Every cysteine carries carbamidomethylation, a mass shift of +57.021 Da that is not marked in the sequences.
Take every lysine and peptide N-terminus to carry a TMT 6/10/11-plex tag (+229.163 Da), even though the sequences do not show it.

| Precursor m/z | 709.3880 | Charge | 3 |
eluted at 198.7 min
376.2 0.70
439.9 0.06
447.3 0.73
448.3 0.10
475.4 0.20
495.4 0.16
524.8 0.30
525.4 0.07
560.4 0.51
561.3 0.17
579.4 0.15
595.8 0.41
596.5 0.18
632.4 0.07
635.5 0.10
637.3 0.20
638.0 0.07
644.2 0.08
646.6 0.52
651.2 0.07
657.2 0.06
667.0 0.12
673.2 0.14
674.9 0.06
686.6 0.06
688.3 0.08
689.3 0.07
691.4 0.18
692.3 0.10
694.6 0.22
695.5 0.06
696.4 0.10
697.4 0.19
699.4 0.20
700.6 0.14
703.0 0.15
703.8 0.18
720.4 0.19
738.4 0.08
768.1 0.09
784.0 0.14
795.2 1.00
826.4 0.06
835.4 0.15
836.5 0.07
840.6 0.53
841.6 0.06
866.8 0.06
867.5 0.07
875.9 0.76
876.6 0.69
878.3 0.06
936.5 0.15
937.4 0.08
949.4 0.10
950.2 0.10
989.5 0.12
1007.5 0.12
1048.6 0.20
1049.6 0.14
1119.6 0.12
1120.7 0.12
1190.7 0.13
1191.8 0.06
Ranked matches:
* SVSVEFAVAATDCIAK (firm)
Molecular formula: C88[13C]8H158N20[15N]2O29S | Theoretical neutral mass: 2125.1495 Da | Precursor error: -3.4 ppm | Explained intensity: 57% | Bonds covered: 10 of 15 | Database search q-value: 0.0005 | Species: Bos taurus | Termini: one end was not made by the enzyme
Ion assignments:
875.9,b15^2+
447.3,y2
376.2,y1
840.6,b14^2+
646.6,b11^2+
560.4,y3
595.8,b10^2+
524.8,b8^2+
475.4,b7^2+ or a3
1048.6,b8
637.3,b11-18^2+
720.4,y4
561.3,y3 M+1
936.5,y6
835.4,y5
1049.6,b8 M+1
784.0,b13^2+
1190.7,b10
989.5,y7-18
1007.5,y7
1119.6,b9
949.4,b7
448.3,y2 M+1
937.4,y6 M+1
836.5,y5 M+1
866.8,b15-18^2+
878.3,b6
1191.8,b10 M+1

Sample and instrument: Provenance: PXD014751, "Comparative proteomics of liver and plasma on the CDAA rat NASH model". The sample originates from Rattus norvegicus. Recorded for this sample: strain: Han Wistar (RjHan:WI); time: 12 weeks on diet; diet: CDAA and CSAA animals mixed in one TMT plex. Enzyme used for proteolysis: trypsin. Recorded with CID fragmentation (instrument: Orbitrap Fusion Lumos). Low-resolution MS/MS; allow 0.5 m/z on fragment masses.